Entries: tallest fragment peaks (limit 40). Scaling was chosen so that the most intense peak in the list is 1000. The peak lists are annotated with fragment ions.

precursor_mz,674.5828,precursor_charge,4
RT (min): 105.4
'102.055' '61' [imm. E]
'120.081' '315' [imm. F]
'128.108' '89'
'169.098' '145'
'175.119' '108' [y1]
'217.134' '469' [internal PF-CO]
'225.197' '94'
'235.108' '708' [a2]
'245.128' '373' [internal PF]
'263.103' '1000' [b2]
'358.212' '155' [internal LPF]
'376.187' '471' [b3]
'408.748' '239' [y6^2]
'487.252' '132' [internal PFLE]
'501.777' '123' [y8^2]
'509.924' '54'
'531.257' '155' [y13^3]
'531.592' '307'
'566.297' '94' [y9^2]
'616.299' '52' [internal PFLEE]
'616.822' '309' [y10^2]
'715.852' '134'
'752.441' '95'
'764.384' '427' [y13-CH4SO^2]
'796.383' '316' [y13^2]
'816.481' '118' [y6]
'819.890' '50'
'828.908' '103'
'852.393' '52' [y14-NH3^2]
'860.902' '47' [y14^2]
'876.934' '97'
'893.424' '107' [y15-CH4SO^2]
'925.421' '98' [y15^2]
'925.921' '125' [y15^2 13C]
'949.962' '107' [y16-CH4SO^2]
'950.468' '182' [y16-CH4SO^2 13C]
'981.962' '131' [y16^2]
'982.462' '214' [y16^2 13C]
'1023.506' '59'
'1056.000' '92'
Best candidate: DFLLPFLEEPM[+15.9949]DTEADLQFRPR 0.99
Modifications: oxidation on M11
Elemental formula: C122H183N29O38S
Calculated monoisotopic mass: 2694.3000 Da
Precursor error: +0.8 ppm
Share of listed intensity explained: 84%
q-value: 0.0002

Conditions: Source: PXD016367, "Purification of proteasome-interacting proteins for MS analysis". This sample is of Homo sapiens origin. Sample conditions: strain: HCT116; material: cells; genotype: PSMD6-EGFP-3xFLAG knock-in (homozygous); treatment: formaldehyde cross-linking 0.2%; extract: anti-FLAG pull-down, FLAG peptide elution. The digesting enzyme was trypsin. Instrument: Q Exactive (fragmentation by HCD).